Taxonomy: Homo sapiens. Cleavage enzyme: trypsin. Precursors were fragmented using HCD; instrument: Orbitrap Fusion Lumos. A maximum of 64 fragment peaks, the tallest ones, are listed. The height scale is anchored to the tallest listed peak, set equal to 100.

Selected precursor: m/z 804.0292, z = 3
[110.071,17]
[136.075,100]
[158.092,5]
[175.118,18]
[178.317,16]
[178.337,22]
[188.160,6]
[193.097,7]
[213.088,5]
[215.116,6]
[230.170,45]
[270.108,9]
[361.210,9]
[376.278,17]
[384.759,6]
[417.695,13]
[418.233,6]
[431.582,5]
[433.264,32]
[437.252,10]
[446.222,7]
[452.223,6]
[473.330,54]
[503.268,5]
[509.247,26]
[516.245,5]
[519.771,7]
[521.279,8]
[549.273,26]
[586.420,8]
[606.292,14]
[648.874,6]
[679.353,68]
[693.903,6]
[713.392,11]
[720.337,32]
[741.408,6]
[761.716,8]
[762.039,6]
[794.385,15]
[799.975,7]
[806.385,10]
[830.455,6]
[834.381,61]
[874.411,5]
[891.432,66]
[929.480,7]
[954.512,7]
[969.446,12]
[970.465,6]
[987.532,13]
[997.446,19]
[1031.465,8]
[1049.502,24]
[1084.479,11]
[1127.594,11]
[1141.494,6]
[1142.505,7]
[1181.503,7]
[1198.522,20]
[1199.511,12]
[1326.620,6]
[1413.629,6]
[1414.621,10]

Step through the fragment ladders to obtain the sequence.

Taking the precursor at m/z 804.0292 with its charge of 3+, we get a neutral mass of 2409.066 Da.

The y ladder begins at 19.018 (water plus a proton) and is read from the C-terminus:
y1 175.118: +156.100 = R
y 452.223: +277.105 = possibly N + Y (order not shown)
y 509.247: +57.024 = G
y 679.353: +170.106 = possibly A + V, or G + L/I (order not shown)
y 794.385: +115.032 = D
y 891.432: +97.047 = P
y 1049.502: +158.070 = possibly A + S, or G + T (order not shown)
y 1326.620: +277.118 = possibly N + Y (order not shown)
Last y -> MH+ (whole peptide): 1083.45 = a gap, not read here

b series, N-terminal residue first, counted from a proton (1.007):
b1 361.210: +360.203 = M with the terminal +229.16
b2 418.233: +57.023 = G
b3 549.273: +131.040 = M
b4 606.292: +57.019 = G
b5 720.337: +114.045 = N
b6 834.381: +114.044 = N
b7 997.446: +163.065 = Y
b8 1084.479: +87.033 = S
b9 1141.494: +57.015 = G
b10 1198.522: +57.028 = G

Across the two ladders, b 1198.522 to the complement of y 1049.502: 163.06 = Y

Combined: [TMT6plex]-MGMGNNYSGGY{158.070}PD{170.106}G{277.105}R. These steps give only the mass of each gap.

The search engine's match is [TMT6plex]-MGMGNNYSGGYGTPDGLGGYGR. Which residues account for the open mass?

158.070: GT, 158.069 by calculation
170.106: GL, 170.106 by calculation
277.105: GYG, 277.106 by calculation
Whole peptide: calculated 2409.068 Da, measured 2409.066.

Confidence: confident, 99%
Matched peaks: 136.075 imm(Y), 158.092 y1-17, 175.118 y1, 213.088 internal-PD, 215.116 y2-17, 230.170 whole tag, 270.108 internal-PDG, 361.210 b1, 418.233 b2, 446.222 y9(2+), 452.223 y4, 509.247 y5, 516.245 y11-18(2+), 521.279 a3, 549.273 b3, 606.292 b4, 679.353 y7, 720.337 b5, 794.385 y8, 806.385 a6, 834.381 b6, 874.411 y9-17, 891.432 y9, 969.446 a7, 997.446 b7, 1049.502 y11, 1084.479 b8, 1141.494 b9, 1142.505 b9 isotope, 1181.503 b10-17, 1198.522 b10, 1326.620 y14, 1413.629 y15, 1414.621 y15 isotope